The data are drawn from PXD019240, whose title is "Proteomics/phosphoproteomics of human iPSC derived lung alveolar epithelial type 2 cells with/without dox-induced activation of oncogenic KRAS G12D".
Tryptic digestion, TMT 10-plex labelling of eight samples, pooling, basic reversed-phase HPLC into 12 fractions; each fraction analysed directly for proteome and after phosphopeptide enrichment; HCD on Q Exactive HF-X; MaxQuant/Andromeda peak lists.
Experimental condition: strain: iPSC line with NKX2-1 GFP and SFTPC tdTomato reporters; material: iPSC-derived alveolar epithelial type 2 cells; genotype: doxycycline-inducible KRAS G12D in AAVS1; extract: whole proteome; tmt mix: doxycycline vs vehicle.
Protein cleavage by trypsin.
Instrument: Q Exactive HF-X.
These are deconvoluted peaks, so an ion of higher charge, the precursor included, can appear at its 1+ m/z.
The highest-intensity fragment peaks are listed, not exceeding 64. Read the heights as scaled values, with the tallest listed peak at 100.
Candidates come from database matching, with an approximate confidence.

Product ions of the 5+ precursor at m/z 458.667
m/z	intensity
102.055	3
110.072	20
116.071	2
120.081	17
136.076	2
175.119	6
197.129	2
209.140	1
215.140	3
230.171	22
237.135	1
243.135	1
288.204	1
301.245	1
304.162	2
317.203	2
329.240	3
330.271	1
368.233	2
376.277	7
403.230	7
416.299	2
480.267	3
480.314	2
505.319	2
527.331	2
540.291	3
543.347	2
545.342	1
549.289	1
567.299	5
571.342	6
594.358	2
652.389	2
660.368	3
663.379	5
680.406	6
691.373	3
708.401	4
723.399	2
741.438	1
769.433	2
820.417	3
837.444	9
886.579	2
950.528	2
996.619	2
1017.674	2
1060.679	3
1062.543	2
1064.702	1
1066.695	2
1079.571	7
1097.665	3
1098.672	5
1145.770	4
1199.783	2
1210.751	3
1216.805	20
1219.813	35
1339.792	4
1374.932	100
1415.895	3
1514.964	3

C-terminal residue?
Arginine, symbol R.

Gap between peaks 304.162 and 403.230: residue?
The separation is 99.068, consistent with valine (V) at residue mass 99.068.

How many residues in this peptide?
The peptide is 15 residues long.

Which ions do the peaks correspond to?
175.12,y1 +R
304.16,y2 +E
403.23,y3 +V
540.29,y4 +H
996.62,y6 +K(tmt)V
1097.67,y7 +T
1210.75,y8 +L
1339.79,y9 +E
329.24,b1 +(tmt)-V
571.34,b3 +QN
708.40,b4 +H
837.44,b5 +E
950.53,b6 +I
1079.57,b7 +E
691.37,b4-NH3
820.42,b5-NH3
1062.54,b7-NH3
301.25,a1
543.35,a3
680.41,a4
102.06,Imm-E
110.07,Imm-H
230.17,tag ion

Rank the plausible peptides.
(tmt)-VQNHEIELTK(tmt)VHVER 99%

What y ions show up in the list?
y1, y2, y3, y4, y6, y7, y8 and y9.

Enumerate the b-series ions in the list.
b1, b3, b4, b5, b6 and b7.

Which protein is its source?
Phospholipid-transporting ATPase IG (ATP11C, Q8NB49), residues 576 to 590.

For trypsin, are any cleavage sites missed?
n = 1; after K10.